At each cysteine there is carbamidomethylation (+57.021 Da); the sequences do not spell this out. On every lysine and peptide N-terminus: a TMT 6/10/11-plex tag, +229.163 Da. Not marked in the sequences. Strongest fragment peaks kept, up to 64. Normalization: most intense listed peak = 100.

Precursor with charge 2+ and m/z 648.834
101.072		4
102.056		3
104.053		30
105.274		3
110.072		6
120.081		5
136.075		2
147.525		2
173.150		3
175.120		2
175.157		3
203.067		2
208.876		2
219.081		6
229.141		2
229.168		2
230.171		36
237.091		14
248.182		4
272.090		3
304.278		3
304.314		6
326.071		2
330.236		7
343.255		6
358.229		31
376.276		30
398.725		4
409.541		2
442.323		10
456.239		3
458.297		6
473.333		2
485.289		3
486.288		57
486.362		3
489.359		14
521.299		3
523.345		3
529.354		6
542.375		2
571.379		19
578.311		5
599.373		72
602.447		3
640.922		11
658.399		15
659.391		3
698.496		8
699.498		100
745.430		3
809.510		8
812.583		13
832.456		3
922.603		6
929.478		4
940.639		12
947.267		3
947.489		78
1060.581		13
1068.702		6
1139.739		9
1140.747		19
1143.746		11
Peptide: LVSESSDIMS
Confidence: 0.99
Modified residues: only the fixed ones
Formula: C51[13C]4H94N11[15N]O21S
Theoretical neutral mass: 1295.6482 Da
Explained intensity: 30%
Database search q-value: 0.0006
Neutral mass: 1295.653 Da
Annotated peaks: 102.056 imm. E, 104.053 imm. M, 219.081 y(2)-H2O, 230.171 intact tag, 237.091 y(2), 343.255 b(1), 442.323 b(2), 529.354 b(3), 658.399 b(4), 745.430 b(5), 832.456 b(6), 929.478 b(7)-H2O, 947.489 b(7), 1060.581 b(8)

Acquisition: Organism: Rattus norvegicus. Recorded for this sample: material: adenohypophysis; multiplexed conditions: negative control and GnRH (gonadorelin) treated. Protein digestion was performed with trypsin. The instrument was Q Exactive HF, and the fragmentation method was HCD.